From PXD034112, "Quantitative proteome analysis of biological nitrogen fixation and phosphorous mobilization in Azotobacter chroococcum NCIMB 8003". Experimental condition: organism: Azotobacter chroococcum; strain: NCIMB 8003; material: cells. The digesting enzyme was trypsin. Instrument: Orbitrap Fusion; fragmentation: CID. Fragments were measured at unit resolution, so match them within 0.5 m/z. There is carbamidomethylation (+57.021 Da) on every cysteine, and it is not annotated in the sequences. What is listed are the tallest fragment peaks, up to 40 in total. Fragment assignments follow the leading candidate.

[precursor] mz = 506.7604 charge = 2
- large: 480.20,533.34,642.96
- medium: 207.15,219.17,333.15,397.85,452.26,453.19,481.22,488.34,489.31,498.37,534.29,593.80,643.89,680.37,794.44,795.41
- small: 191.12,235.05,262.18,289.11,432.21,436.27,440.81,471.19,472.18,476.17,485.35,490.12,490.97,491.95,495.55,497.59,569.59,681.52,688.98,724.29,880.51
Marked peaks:
a(2)+: 191.12
b(2)+: 219.17
y(2)+: 289.11
b(3)+: 333.15
y(6)++: 397.85
y(3)+: 436.27
b(7)++: 440.81
a(4)+: 452.26
y(7)++: 471.19
b(4)+: 480.20
b(4)+ iso1: 481.22
y(4)+: 533.34
y(4)+ iso1: 534.29
y(5)+: 680.37
y(5)+ iso1: 681.52
b(6)+: 724.29
y(6)+: 794.44
y(6)+ iso1: 795.41
b(7)+: 880.51
Possible identities:
#1 AFNFPFRN | 99%
Precursor error: +13.4 ppm; Share of listed intensity explained: 64%; Bond coverage: 7 of 7; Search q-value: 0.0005